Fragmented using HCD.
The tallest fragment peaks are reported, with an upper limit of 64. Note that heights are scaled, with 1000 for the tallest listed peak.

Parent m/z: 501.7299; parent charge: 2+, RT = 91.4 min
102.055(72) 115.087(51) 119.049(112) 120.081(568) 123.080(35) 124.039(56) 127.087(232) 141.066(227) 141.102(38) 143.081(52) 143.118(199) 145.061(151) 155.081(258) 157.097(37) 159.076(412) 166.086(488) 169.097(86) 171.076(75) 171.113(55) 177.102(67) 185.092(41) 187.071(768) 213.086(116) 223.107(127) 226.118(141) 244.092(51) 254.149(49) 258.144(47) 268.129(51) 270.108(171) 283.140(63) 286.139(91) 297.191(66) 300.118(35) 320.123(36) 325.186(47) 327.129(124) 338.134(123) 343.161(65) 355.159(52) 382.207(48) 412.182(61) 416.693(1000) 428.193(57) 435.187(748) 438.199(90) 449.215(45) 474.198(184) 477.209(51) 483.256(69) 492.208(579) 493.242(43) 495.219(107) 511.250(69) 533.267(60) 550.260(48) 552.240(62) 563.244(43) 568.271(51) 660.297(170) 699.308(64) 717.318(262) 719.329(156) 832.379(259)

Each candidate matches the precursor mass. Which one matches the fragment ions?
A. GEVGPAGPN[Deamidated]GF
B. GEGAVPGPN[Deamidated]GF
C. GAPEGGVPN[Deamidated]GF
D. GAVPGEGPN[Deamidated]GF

It is A, GEVGPAGPN[Deamidated]GF.

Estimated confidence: secure
Fragment annotation: 102.055 (immonium E), 120.081 (immonium F), 127.087 (internal-GP-CO), 141.102 (internal-PA-CO), 155.081 (internal-GP), 157.097 (internal-VG), 159.076 (a2), 166.086 (y1), 169.097 (internal-PA), 185.092 (internal-PN[Deamidated]-CO), 187.071 (b2), 213.086 (internal-PN[Deamidated]), 223.107 (y2), 226.118 (internal-GPA), 254.149 (internal-VGP), 258.144 (a3), 268.129 (b3-H2O), 270.108 (internal-GPN[Deamidated]), 283.140 (internal-GPAG), 286.139 (b3), 320.123 (y3-H2O), 325.186 (internal-VGPA), 327.129 (internal-GPN[Deamidated]G), 338.134 (y3), 343.161 (b4), 435.187 (y4), 438.199 (internal-PAGPN[Deamidated]), 483.256 (a6), 492.208 (y5), 493.242 (b6-H2O), 495.219 (internal-PAGPN[Deamidated]G), 511.250 (b6), 550.260 (b7-H2O), 563.244 (y6), 568.271 (b7), 660.297 (y7), 717.318 (y8)